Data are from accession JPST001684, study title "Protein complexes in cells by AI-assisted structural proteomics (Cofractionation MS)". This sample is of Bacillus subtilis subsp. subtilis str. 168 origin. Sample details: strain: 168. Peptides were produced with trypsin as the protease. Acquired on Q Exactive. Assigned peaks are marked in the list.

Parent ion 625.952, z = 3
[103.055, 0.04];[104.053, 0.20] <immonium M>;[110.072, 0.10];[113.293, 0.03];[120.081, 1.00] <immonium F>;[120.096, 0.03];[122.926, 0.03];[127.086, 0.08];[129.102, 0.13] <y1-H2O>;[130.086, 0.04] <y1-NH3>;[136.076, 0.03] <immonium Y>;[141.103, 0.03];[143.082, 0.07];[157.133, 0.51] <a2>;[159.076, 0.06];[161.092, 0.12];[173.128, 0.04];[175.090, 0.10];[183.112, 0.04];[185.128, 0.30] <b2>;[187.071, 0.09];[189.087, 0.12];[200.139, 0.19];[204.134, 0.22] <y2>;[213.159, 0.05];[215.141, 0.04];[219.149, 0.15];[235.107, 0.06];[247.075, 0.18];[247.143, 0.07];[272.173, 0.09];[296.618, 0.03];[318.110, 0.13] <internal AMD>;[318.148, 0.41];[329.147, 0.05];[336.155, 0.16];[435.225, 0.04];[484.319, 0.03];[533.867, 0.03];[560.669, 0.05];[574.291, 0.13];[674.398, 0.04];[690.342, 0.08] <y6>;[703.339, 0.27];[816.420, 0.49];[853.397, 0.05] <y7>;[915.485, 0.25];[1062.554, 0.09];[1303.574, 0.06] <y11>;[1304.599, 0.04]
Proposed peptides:
1) LAMDAASSEFYNKEDGK - 90%
Monoisotopic mass: 1874.8356 Da; Matched intensity: 41%; From protein: Enolase (eno, P37869); Position in protein: 239-255; Species: Bacillus subtilis